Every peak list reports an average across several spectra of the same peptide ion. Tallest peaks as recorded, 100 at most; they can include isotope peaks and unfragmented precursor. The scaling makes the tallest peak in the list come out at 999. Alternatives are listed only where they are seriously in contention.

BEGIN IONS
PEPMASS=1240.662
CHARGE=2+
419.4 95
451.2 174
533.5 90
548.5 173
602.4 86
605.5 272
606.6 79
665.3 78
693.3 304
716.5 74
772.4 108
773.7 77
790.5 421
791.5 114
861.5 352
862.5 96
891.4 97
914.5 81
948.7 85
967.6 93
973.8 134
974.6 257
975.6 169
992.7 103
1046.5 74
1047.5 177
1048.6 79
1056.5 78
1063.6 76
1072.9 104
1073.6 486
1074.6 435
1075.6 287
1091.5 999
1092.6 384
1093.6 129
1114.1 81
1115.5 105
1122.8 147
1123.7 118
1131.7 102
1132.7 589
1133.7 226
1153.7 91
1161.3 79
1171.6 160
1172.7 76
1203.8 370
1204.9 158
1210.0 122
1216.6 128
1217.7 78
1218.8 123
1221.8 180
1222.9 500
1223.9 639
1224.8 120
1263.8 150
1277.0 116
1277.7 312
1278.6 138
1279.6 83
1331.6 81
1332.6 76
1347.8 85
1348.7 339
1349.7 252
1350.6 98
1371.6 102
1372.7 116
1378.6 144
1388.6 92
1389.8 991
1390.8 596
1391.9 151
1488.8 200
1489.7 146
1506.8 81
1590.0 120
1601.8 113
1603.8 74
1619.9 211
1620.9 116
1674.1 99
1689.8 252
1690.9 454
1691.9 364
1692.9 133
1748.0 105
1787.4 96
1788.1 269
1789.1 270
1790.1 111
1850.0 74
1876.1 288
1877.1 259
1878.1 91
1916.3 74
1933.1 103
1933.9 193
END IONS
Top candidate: (+304.21)-NNC(+57.02)PTTVWAGTLAGQGPK(+304.21)
Confidence: almost certain, 99%
PTMs: an iTRAQ 8-plex tag on the N-terminus, carbamidomethylation on C3 and an iTRAQ 8-plex tag on K18; Intensity explained: 60%; Protein: Pathogenesis-related protein 5 (At1g75040, P28493); Residues: 30-47
Fragment matches: 419.4: b1, 451.2: y1, 548.5: y2, 602.4: y10^2, 605.5: y3, 606.6: y3 M+1, 665.3: a3, 693.3: b3, 716.5: y4-NH3, 772.4: b4-H2O, 790.5: y5, 791.5: y5 M+1, 861.5: y6, 862.5: y6 M+1, 891.4: b5, 974.6: b6-H2O or y7, 992.7: b6, 1063.6: a7, 1073.6: b7-H2O, 1091.5: b7, 1092.6: b7 M+1, 1132.7: y9, 1133.7: y9 M+1, 1203.8: y10, 1204.9: y10 M+1, 1277.7: b8, 1278.6: b8 M+1, 1331.6: b9-NH3, 1332.6: b9-NH3 M+1, 1348.7: b9, 1349.7: b9 M+1, 1389.8: y11, 1390.8: y11 M+1, 1488.8: y12 or b11-H2O, 1506.8: b11, 1590.0: y13, 1601.8: b12-H2O, 1619.9: b12, 1620.9: b12 M+1, 1690.9: y14 or b13, 1748.0: b14, 1788.1: y15, 1789.1: y15 M+1, 1876.1: b15, 1877.1: b15 M+1, 1933.1: b16

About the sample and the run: The sample under study is from Arabidopsis thaliana. Tandem mass spectra were obtained by CID. Low-resolution MS/MS; allow 0.5 m/z on fragment masses.